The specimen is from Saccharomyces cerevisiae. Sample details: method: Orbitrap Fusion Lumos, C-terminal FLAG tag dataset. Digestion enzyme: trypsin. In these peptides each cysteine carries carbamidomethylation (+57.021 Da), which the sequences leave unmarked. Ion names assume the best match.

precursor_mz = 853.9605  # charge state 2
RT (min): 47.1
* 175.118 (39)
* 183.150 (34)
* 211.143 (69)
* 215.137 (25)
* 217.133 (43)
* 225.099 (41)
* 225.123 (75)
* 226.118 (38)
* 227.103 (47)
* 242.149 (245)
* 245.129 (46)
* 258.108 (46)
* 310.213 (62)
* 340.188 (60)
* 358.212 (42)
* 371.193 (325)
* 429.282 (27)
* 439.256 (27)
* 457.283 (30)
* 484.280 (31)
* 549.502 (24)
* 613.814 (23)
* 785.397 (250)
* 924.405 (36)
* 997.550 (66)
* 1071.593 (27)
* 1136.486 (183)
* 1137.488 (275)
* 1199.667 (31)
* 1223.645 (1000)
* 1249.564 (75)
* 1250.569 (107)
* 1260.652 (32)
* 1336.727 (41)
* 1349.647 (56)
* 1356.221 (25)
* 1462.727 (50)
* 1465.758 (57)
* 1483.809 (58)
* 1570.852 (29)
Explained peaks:
ion	m/z
y(1)	175.118
y(7)	785.397
y(9)	997.550
y(11)	1223.645
y(12)	1336.727
y(13)	1465.758
b(2)	242.149
b(3)	371.193
b(4)	484.280
b(2)-NH3	225.123
int. IP-CO	183.150
int. IP	211.143
int. PE	227.103
int. QE	258.108
int. LVP	310.213
int. EIP	340.188
int. PELV	439.256
Best match: LQEIPELVPVGEMPR
Confidence in the match: 90%
Formula: C76H127N19O23S; Matched intensity: 65%; Cleavages seen: 6 of 14; Order not fixed by the main ion series: L1-Q2, P5-E6, L7-V8, P9-P14